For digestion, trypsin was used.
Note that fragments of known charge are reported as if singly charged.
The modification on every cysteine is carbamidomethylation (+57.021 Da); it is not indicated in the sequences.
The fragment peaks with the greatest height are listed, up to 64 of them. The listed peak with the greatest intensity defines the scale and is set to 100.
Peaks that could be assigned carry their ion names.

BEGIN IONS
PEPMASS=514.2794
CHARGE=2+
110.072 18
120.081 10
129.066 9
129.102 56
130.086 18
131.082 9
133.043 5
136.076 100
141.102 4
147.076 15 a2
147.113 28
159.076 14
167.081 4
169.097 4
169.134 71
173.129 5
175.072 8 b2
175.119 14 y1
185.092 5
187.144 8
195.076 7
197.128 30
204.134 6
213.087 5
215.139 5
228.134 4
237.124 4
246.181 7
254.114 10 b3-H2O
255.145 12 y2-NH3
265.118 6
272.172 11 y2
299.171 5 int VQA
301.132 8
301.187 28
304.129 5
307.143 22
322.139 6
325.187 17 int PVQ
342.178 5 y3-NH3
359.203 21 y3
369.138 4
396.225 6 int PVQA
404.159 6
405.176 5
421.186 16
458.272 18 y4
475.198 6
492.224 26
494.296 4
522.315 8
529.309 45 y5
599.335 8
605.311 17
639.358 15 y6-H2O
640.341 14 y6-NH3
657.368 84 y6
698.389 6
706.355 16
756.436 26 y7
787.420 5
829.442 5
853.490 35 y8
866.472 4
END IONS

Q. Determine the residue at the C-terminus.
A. Arginine, i.e. R.

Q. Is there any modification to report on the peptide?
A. No, none.

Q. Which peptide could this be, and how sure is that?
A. SSPVQAVSPR, probability 99%

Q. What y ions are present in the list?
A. y1, y2, y3, y4, y5, y6, y7 and y8.

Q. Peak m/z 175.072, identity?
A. m/z 175.072: b2, the first 2 residues (SS), charge 1+.

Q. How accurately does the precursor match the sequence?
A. The m/z should be 514.2802 in theory, so the error is -1.5 ppm.

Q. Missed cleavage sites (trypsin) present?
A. It has none.